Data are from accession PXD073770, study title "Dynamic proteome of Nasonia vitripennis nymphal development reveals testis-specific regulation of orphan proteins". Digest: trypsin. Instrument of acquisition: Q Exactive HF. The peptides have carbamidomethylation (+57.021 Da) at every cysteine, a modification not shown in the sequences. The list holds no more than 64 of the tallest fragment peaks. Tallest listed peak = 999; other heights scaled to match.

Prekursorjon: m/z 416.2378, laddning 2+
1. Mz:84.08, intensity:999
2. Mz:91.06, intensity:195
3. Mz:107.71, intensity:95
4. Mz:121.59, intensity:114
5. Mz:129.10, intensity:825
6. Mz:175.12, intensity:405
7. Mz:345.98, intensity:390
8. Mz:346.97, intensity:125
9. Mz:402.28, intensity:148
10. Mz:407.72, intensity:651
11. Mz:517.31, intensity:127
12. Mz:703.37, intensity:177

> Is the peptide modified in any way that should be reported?
None.

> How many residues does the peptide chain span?
Residue count: 7.

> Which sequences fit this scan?
KADDVKR (99%)

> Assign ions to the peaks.
immonium K-NH3	84.08
y1	175.12
y3	402.28
parent-NH3^2	407.72
y4	517.31
y6	703.37

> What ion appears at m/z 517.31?
mz=517.31; ion=y4; description=the last 4 residues (DVKR), charge 1+

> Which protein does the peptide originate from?
Isocitrate dehydrogenase [NADP] (A0A7M7GAJ9), residues 450 to 456.

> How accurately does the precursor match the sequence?
Calculated m/z: 416.2378; error: 0.0 ppm.

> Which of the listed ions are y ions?
y1, y3, y4 and y6.